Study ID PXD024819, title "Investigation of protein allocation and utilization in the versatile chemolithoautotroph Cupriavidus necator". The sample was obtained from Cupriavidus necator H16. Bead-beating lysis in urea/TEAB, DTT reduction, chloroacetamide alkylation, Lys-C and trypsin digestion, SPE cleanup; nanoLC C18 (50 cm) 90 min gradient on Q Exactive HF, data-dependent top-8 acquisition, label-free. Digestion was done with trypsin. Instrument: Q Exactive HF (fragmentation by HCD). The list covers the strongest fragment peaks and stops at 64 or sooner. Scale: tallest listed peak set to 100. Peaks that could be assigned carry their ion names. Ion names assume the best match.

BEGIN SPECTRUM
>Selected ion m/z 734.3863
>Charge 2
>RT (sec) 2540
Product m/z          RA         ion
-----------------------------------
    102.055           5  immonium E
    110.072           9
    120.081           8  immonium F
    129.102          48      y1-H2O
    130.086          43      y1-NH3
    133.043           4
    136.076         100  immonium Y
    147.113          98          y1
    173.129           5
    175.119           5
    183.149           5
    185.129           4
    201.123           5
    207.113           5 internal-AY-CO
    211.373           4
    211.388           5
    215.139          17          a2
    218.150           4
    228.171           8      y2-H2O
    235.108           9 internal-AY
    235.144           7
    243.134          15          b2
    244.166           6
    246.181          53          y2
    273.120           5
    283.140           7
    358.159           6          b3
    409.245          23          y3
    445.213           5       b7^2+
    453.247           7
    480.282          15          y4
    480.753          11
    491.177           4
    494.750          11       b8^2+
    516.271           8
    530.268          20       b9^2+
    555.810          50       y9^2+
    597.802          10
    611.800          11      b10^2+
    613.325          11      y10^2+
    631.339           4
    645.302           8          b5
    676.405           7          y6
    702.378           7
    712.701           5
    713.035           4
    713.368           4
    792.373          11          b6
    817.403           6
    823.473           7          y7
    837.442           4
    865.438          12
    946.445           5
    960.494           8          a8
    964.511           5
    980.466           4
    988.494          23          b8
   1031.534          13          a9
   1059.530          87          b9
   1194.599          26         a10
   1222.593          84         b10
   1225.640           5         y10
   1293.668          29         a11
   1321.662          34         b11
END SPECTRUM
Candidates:
1. LEDMRFPVAYVK (confidence 0.99)
Modified residues: none; Precursor mass error: -0.8 ppm; Intensity explained: 84%; Cleavages seen: 9 of 11; Order not shown by the fragments: L1-E2, M4-R5